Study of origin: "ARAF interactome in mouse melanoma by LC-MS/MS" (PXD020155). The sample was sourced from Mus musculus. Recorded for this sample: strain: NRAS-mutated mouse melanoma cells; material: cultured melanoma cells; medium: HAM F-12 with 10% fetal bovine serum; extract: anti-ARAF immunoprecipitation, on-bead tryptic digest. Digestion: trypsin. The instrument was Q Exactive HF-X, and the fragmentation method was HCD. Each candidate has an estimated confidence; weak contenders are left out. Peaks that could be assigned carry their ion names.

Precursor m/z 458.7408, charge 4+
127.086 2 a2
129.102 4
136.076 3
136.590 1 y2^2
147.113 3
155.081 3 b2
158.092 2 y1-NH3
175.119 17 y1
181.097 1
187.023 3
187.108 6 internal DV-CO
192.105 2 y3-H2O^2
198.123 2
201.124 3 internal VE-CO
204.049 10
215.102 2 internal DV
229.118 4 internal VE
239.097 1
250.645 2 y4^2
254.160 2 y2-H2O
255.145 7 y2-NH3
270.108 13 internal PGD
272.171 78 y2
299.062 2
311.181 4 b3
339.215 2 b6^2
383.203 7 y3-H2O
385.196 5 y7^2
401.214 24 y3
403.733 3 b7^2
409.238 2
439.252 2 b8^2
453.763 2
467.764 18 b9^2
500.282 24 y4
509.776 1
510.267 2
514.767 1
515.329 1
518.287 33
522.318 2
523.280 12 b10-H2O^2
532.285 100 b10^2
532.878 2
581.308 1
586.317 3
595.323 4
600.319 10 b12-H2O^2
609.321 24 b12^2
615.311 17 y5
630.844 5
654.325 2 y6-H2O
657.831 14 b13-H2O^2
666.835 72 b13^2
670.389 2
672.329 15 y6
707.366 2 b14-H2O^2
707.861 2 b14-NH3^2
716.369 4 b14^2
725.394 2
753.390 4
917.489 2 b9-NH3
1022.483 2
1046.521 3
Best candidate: GPRPIREAGEPGDVEPR
Probability: 99%
Close rivals: none
Modified residues: none
Elemental formula: C77H126N26O26
Error: +0.2 ppm
Bond coverage: 13 of 16
From protein: Ras GTPase-activating protein-binding protein 1 (G3bp1, P97855)
Residues: 313-329
Taxon: Mus musculus
Precursor neutral mass: 1830.934 Da
Residues the ladder does not order: G1-P2, P4-R6